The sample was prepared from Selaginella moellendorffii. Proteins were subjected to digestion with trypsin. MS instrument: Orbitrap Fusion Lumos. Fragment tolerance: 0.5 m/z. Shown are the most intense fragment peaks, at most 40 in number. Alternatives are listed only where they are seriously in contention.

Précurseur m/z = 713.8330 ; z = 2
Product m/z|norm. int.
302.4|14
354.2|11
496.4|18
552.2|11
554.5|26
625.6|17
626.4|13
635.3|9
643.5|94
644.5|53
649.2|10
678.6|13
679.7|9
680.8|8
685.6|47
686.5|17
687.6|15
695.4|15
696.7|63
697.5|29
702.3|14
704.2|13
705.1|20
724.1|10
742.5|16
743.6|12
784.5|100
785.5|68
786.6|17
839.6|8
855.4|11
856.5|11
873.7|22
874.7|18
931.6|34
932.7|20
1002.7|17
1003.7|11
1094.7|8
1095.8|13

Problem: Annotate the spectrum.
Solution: 354.2 = b3+, 496.4 = y4+, 554.5 = b5+, 643.5 = y5+, 685.6 = b6+, 686.5 = b6+ isotope, 705.1 = precursor-H2O++, 742.5 = y6+, 784.5 = b7+, 873.7 = y7+, 931.6 = b8+, 932.7 = b8+ isotope, 1002.7 = y8+, 1003.7 = y8+ isotope, 1094.7 = b9+

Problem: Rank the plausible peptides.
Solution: [Gln->pyro-Glu]-QELAEMVFYNSI
Match confidence: firm, 99%

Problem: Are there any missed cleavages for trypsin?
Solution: Missed sites: 0.

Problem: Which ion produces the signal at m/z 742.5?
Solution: You are looking at y6+ at m/z 742.5, which corresponds to the last 6 residues (VFYNSI), charge 1+.

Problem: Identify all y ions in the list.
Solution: y4, y5, y6, y7 and y8.